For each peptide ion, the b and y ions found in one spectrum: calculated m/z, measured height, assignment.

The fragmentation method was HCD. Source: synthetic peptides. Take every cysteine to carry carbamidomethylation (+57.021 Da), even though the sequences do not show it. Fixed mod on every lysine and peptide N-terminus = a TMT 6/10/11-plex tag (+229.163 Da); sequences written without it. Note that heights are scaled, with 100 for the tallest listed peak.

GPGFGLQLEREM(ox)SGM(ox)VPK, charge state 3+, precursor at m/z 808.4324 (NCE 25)
287.192[29] b1
473.328[100] y2
642.867[14] b10++
648.336[43] y9++
758.440[29] b6
776.454[29] y5
886.498[14] b7
975.984[43] b16++
1069.053[29] y17++
1128.625[14] b9

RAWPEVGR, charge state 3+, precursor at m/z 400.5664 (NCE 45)
175.119[88] y1
193.639[100] b1++
229.158[13] b2++
232.140[26] y2
279.156[3] y5++
322.198[23] b3++
331.209[72] y3
370.724[11] b4++
386.271[16] b1
435.245[11] b5++
457.308[8] b2
460.251[39] y4
557.304[54] y5
643.388[4] b3
743.383[6] y6
814.421[6] y7
869.483[3] b5

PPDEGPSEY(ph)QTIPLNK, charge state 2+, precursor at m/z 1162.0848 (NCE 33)
376.276[22] y1
490.319[12] y2
539.303[43] b3
603.403[3] y3
668.345[20] b4
700.456[100] y4
725.367[11] b5
813.540[5] y5
909.452[4] b7
914.587[6] y6
1038.494[8] b8
1042.646[3] y7
1510.630[4] b11
1623.714[14] b12
1655.824[5] y12
1784.867[4] y13
1833.851[3] b14

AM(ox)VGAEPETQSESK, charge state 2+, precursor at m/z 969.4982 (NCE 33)
301.207[56] b1
376.276[39] y1
448.243[41] b2
463.308[74] y2
547.311[28] b3
567.796[9] y8++
592.350[20] y3
604.333[16] b4
675.370[20] b5
679.382[33] y4
804.412[70] b6
807.441[16] y5
819.398[2] y13++
901.465[1] b7
908.489[31] y6
1030.508[7] b8
1037.531[4] y7
1131.555[2] b9
1134.584[100] y8
1259.614[4] b10
1263.627[14] y9
1334.664[8] y10
1346.646[1] b11
1391.685[26] y11
1490.754[8] y12
1562.721[1] b13
1637.789[1] y13

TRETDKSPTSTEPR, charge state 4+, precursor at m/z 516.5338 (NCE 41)
175.119[30] y1
244.163[6] b2++
272.172[100] y2
308.684[3] b3++
331.218[3] b1
359.208[2] b4++
394.201[2] y7++
397.236[2] b6+++
401.214[1] y3
416.722[31] b5++
426.247[6] b7+++
458.598[2] b8+++
492.280[3] b9+++
502.262[6] y4
521.291[9] b10+++
554.974[6] b11+++
589.294[17] y5
595.351[3] b6++
597.988[14] b12+++
616.346[13] y9++
630.339[12] b13+++
638.867[4] b7++
673.859[2] y10++
690.342[9] y6
717.409[2] b4
781.433[4] b10++
787.394[15] y7
832.436[9] b5
874.427[7] y8

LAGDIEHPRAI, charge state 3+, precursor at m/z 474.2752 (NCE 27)
132.102[1] y1
228.650[1] y4++
297.180[32] y5++
343.254[3] b1
359.240[3] y3
361.701[9] y6++
414.291[2] b2
418.243[25] y7++
456.293[100] y4
471.313[4] b3
483.266[38] b7++
539.786[2] y10++
586.340[72] b4
593.352[36] y5
645.362[1] b10++
699.424[23] b5
722.394[12] y6
828.466[45] b6

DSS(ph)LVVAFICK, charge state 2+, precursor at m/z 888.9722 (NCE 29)
345.197[42] b1
376.276[40] y1
432.229[18] b2
536.306[56] y2
599.228[11] b3
649.390[36] y3
796.459[51] y4
811.380[57] b5
867.496[100] y5
910.448[53] b6
966.564[76] y6
981.486[26] b7
1065.633[28] y7
1178.717[62] y8
1241.638[14] b9
1432.747[15] y10

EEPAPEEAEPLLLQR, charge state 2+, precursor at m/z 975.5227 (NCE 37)
175.119[35] y1
303.178[8] y2
359.213[82] b1
416.262[10] y3
488.255[100] b2
529.346[8] y4
585.308[25] b3
642.430[2] y5
647.854[2] y11++
656.345[58] b4
739.482[72] y6
753.398[1] b5
868.525[6] y7
882.441[11] b6
939.562[20] y8
1011.483[13] b7
1068.605[13] y9
1082.520[9] b8
1197.647[4] y10
1211.563[24] b9
1294.700[27] y11
1308.616[1] b10
1365.737[5] y12
1421.700[4] b11
1462.790[42] y13
1534.784[2] b12
1591.833[6] y14
1775.927[3] b14

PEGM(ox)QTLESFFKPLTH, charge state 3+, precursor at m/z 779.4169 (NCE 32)
156.077[81] y1
257.124[44] y2
370.208[4] y3
412.763[8] y5++
456.266[12] b2
467.261[100] y4
486.297[10] y6++
513.287[8] b3
559.832[9] y7++
603.348[15] y8++
660.322[13] b4
667.869[6] y9++
788.381[15] b5
824.519[26] y5
889.429[26] b6
935.495[77] b12++
971.588[23] y6
1002.513[9] b7
1040.563[14] b14++
1091.087[22] b15++
1118.656[10] y7
1131.555[7] b8
1205.688[15] y8
1218.587[5] b9
1334.731[9] y9